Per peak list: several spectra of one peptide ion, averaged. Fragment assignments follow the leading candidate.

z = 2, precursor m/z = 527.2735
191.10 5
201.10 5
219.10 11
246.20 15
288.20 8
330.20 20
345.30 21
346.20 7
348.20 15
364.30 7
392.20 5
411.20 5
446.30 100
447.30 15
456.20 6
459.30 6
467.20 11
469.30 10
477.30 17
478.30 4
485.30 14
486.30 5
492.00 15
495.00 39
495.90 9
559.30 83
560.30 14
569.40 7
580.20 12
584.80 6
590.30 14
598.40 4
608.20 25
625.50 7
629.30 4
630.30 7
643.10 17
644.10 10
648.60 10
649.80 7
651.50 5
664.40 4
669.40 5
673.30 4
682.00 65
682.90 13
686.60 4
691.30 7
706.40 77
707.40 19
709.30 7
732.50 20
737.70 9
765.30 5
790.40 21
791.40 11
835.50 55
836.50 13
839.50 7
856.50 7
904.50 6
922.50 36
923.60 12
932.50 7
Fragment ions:
  191.10 a(2)
  201.10 b(2)-H2O
  219.10 b(2)
  246.20 y(2)
  330.20 b(3)-H2O
  345.30 y(3)
  348.20 b(3)
  446.30 y(4)
  447.30 y(4) 13C
  477.30 b(4)-H2O
  478.30 b(4)-H2O 13C
  495.00 b(4)
  495.90 b(4) 13C
  559.30 y(5)
  560.30 y(5) 13C
  590.30 b(5)-H2O
  608.20 b(5)
  691.30 b(6)-H2O
  706.40 y(6)
  707.40 y(6) 13C
  709.30 b(6)
  790.40 b(7)-H2O
  791.40 b(7)-H2O 13C
  835.50 y(7)
  836.50 y(7) 13C
  904.50 y(8)-H2O
  922.50 y(8)
  923.60 y(8) 13C
Call: MSEFITVAR (confidence 99%)
Chemical formula: C46H76N12O14S; Bonds covered: 7 of 8; Protein match: ATP synthase subunit delta (atpH, P0ABA4); Species: Escherichia coli

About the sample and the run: Taxon: Escherichia coli. Fragment ions were generated by CID. Fragments were measured at unit resolution, so match them within 0.5 m/z.